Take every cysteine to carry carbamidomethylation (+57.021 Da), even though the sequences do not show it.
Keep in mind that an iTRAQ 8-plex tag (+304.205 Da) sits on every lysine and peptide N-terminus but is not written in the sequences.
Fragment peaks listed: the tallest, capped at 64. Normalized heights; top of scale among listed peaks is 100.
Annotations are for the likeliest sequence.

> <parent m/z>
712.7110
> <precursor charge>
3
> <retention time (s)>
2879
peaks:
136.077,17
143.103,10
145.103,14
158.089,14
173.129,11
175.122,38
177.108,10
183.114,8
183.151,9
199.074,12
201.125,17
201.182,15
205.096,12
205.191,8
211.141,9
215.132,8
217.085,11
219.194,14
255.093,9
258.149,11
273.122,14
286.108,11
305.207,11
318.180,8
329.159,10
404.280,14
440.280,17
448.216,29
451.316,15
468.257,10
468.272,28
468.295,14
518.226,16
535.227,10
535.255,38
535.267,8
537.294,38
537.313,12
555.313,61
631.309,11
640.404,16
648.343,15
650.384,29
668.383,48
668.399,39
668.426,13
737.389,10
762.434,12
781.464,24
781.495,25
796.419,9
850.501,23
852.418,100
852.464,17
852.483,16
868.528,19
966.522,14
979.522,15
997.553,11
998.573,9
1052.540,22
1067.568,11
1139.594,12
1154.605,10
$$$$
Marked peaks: y_1 175.122; y_4 448.216; y_5 535.255; y_6 648.343; y_8 852.418; y_10 1052.540; b_1 468.272; b_2 555.313; b_3 668.399; b_4 781.464; b_6 997.553; y_1-17 158.089; y_2-17 273.122; y_5-17 518.226; y_6-17 631.309; b_2-18 537.294; b_3-18 650.384; b_5-18 850.501; b_6-18 979.522; a_1 440.280; a_3 640.404; internal SI-28 173.129; internal SI-18 183.114; internal SI 201.125; internal GF 205.096; internal LGF 318.180; imm. Y 136.077
Likeliest peptide: YSILSESSLGFLSGTDR
ID confidence: very high, 99%
Modifications: only the fixed ones; Formula: C87[13C]7H150N23[15N]O32; Calculated mass: 2135.1053 Da; Precursor mass error: +2.7 ppm; Bonds covered: 11 of 16; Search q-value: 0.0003; Protein: Ankyrin 1 (ANK1, A0ABI8A0S6); Position in protein: 1426-1442; Residues whose order the peaks leave open: S5-E6, S8-L9, G10-F11, G14-D16

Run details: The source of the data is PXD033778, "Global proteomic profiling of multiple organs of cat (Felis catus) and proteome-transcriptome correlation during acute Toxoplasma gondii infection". Sample organism: Felis catus. Sample details: time: 7 days post-infection. Protease used: trypsin. Instrument = TripleTOF 5600.